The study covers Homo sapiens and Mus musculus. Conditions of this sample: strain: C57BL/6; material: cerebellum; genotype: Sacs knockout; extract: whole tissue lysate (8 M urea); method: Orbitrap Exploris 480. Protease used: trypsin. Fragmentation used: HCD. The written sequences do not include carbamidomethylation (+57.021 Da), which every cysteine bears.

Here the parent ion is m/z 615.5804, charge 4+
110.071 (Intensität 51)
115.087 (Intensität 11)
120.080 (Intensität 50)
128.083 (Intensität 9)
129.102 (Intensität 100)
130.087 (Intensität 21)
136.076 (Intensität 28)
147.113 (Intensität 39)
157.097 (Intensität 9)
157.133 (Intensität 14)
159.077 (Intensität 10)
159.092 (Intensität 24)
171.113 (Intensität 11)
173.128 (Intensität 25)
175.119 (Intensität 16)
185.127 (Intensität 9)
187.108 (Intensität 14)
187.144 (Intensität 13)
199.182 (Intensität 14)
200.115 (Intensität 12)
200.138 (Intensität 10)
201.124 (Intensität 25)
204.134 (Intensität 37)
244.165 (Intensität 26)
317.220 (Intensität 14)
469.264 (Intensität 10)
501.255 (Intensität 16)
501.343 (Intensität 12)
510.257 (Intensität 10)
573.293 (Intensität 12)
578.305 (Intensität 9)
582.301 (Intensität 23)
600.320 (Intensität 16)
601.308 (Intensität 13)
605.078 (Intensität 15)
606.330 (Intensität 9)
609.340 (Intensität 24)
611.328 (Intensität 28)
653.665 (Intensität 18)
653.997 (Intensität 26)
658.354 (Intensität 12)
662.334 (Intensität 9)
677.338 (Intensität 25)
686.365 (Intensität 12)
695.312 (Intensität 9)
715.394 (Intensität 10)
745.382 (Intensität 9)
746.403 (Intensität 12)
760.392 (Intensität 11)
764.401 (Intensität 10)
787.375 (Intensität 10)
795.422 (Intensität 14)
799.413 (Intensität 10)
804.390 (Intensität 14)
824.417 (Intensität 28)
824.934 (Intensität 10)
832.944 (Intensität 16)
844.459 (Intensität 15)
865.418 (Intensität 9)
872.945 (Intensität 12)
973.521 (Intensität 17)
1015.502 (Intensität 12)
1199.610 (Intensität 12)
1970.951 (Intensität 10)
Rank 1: [Carbamyl]-RPIAQWHSLKPEEEVDALLGK (prob. 0.80)
Neutral mass: 2458.292 Da
Peaks accounted for:
imm. H: 110.071
y1-H2O: 129.102
y1-NH3: 130.087
y1: 147.113
internal-IA-CO: 157.133
imm. W: 159.092
internal-LG: 171.113
internal-SL-CO: 173.128
internal-IA: 185.127
y2-NH3: 187.108
b1: 200.115
internal-SL: 201.124
y2: 204.134
y3: 317.220
b8-H2O^2: 501.255
y5: 501.343
b8^2: 510.257
b14^3: 582.301
y11^2: 600.320
b5: 609.340
prec-NH3^4: 611.328
b16^3: 653.665
b16^3 M+1: 653.997
b17^3: 677.338
b6: 795.422
b13-H2O^2: 799.413
y15-NH3^2: 824.417
y15^2: 832.944
b14^2: 872.945
y9: 973.521
b17^2: 1015.502
y11: 1199.610